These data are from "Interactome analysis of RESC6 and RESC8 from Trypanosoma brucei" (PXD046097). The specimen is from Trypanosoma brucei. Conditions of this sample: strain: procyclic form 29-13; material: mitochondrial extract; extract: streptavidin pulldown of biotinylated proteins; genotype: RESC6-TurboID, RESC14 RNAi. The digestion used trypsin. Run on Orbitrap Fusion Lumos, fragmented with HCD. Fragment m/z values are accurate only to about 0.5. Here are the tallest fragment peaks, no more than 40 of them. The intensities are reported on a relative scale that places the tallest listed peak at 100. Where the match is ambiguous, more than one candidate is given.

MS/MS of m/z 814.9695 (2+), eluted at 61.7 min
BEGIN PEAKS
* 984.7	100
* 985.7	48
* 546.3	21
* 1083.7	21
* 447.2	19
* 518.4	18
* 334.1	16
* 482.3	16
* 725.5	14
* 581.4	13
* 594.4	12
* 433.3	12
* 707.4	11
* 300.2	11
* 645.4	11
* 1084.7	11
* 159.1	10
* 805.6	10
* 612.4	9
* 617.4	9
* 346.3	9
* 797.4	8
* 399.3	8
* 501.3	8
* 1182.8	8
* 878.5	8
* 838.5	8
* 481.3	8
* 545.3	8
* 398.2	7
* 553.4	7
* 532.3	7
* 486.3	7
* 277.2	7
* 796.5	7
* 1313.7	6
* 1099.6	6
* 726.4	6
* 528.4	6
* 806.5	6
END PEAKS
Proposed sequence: LGEM[+15.9949]VVPSAAATILLK, 0.90
Modified residues: oxidation on M4
Molecular formula: C73H129N17O22S
Calculated mass: 1627.9219 Da
Bonds covered: 5 of 15
Protein match: Uncharacterized protein (25N14.160, Q586K1)
Location: 197-212
Precursor neutral mass: 1627.924 Da
Fragment matches:
mz,ion
984.7,y10
985.7,y10 M+1
546.3,b5
1083.7,y11
447.2,b4
518.4,a5
300.2,b3
645.4,b6
1084.7,y11 M+1
617.4,a6
1182.8,y12
486.3,y4
528.4,b5-H2O